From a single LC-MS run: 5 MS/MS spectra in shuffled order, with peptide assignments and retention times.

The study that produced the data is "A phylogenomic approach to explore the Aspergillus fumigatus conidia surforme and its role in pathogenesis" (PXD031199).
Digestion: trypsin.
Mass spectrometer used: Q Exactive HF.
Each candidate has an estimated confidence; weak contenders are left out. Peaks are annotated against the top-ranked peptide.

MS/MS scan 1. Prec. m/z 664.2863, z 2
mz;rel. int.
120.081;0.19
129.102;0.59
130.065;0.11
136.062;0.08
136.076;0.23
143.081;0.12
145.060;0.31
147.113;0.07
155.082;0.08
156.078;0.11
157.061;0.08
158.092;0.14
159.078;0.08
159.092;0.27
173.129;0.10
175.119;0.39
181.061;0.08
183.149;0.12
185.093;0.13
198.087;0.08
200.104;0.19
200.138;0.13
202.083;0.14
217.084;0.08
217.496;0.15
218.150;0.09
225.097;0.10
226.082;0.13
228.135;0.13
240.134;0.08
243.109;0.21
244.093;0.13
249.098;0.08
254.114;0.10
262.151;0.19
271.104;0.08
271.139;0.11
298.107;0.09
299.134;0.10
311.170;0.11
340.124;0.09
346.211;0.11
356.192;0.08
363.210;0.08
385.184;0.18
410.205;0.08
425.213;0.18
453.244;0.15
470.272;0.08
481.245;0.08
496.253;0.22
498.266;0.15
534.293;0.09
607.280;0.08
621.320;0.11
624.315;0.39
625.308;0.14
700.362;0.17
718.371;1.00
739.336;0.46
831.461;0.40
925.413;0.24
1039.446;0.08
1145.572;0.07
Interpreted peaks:
175.12: y1
262.15: y2
425.21: y3
496.25: y4
624.32: y5
739.34: y6
925.41: y7
1039.45: y8
145.06: b2
202.08: b3
158.09: y1-NH3
607.28: y5-NH3
271.10: b4-H2O
136.08: imm. Y
159.09: imm. W
Leading candidate: SGGSNWDQAYSR (near certain, 99%)
RT: 35.9 min

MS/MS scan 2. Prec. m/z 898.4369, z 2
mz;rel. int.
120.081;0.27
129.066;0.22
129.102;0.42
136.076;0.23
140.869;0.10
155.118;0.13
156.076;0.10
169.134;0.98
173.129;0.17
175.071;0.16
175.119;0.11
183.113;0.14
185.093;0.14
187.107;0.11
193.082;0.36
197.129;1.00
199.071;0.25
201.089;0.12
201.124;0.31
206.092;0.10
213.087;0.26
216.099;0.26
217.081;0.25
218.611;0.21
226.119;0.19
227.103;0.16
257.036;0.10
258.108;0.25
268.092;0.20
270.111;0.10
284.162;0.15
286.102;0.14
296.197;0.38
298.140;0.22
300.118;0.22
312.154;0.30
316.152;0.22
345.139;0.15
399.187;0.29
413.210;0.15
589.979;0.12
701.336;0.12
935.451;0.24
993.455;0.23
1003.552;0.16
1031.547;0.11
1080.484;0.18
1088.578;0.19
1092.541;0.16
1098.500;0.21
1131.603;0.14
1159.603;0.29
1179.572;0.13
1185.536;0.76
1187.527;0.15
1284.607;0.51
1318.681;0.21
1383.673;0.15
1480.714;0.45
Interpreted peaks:
193.08: y2
935.45: y9
1098.50: y10
1185.54: y11
1284.61: y12
1383.67: y13
1480.71: y14
201.12: b2
316.15: b3
413.21: b4
175.07: y2-H2O
1080.48: y10-H2O
183.11: b2-H2O
298.14: b3-H2O
173.13: a2
258.11: internal-GAE
296.20: internal-PVV
300.12: internal-SDP
312.15: internal-DPV
345.14: internal-GAES
399.19: internal-SDPV
136.08: imm. Y
Leading candidate: ISDPVVSYRETVGAESS (near certain, 99%)
RT: 47.5 min

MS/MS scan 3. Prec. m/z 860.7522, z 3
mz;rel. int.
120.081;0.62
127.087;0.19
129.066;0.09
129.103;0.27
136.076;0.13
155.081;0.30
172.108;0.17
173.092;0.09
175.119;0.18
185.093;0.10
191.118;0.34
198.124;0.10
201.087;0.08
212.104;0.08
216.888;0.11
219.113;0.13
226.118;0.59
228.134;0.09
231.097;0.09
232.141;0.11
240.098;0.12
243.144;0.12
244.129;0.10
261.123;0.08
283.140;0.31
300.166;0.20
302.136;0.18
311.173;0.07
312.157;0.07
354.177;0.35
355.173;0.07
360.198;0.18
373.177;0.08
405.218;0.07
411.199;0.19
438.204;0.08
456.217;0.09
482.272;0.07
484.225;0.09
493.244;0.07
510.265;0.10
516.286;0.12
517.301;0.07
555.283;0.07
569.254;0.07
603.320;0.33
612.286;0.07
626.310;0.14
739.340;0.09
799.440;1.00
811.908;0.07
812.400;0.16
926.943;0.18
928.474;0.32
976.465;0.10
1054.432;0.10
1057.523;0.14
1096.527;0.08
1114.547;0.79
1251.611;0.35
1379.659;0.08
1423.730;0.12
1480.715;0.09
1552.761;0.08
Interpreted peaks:
175.12: y1
232.14: y2
360.20: y3
516.29: y5
603.32: y6
799.44: y8
928.47: y9
1057.52: y10
1114.55: y11
1251.61: y12
626.31: y12 2+
1379.66: y13
1480.72: y14
811.91: y16 2+
926.94: y18 2+
976.47: y19 2+
219.11: b2
1096.53: y11-H2O
355.17: b4-H2O
484.23: b5-NH3
612.29: b6-NH3
812.40: b8-NH3
191.12: a2
127.09: internal-GP-CO
155.08: internal-GP
173.09: internal-AT
198.12: internal-PQ-CO
201.09: internal-EA
226.12: internal-PQ
228.13: internal-QV
231.10: internal-TE
244.13: internal-AAT
283.14: internal-GPQ
302.14: internal-TEA
354.18: internal-PQQ
411.20: internal-GPQQ
120.08: imm. F
Leading candidate: AFGPQQVTEAATQHGEEPVSGVQGR (near certain, 99%)
RT: 45.2 min

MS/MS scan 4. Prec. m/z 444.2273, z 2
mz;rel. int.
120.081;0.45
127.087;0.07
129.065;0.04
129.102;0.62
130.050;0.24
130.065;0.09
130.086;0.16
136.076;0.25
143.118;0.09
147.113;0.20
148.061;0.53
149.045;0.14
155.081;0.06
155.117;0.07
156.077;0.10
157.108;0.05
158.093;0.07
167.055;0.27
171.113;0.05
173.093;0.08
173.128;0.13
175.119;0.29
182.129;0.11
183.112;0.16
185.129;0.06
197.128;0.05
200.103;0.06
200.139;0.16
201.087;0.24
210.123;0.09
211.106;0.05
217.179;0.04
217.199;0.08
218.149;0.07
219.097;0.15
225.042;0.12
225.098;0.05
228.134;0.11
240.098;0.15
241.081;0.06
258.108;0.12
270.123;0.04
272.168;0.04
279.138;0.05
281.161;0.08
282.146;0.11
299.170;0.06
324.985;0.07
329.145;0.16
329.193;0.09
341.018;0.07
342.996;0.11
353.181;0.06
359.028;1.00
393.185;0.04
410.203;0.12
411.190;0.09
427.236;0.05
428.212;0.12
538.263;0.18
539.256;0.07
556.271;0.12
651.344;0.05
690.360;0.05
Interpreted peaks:
148.06: y1
219.10: y2
228.13: b2
299.17: b3
428.21: b4
556.27: b5
130.05: y1-H2O
201.09: y2-H2O
210.12: b2-H2O
211.11: b2-NH3
281.16: b3-H2O
282.15: b3-NH3
410.20: b4-H2O
411.19: b4-NH3
538.26: b5-H2O
651.34: b6-H2O
200.14: a2
329.15: internal-AEQ
Leading candidate: QVAEQLAE (near certain, 99%)
RT: 32.5 min

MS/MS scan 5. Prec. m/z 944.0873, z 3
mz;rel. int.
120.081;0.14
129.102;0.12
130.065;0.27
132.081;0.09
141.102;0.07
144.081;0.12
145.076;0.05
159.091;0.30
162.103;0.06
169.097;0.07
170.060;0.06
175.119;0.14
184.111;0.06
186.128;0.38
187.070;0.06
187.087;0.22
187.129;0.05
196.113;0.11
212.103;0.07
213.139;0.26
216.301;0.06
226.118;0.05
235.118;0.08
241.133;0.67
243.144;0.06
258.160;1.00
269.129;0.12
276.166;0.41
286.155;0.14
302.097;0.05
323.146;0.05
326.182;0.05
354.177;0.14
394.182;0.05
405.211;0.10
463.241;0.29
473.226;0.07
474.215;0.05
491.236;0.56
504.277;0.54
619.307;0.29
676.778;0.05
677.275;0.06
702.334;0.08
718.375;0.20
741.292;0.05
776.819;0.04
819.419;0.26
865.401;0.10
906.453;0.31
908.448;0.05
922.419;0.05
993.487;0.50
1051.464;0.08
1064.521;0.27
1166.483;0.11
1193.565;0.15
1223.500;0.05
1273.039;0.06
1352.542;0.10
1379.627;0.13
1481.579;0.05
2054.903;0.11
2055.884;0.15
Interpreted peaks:
175.12: y1
276.17: y2
405.21: y3
504.28: y4
619.31: y5
718.38: y6
819.42: y7
906.45: y8
993.49: y9
1064.52: y10
1193.57: y11
1379.63: y13
286.16: b2
258.16: a2
141.10: internal-PA-CO
169.10: internal-PA
187.07: internal-GE
212.10: internal-PN
226.12: internal-PAG
235.12: internal-HP
302.10: internal-GED
323.15: internal-GQH
354.18: internal-PAGQ
394.18: internal-AGQH
491.24: internal-PAGQH
159.09: imm. W
Leading candidate: WVPAGQHPNYGEDGEEASSTVDVETR (near certain, 99%)
RT: 43.6 min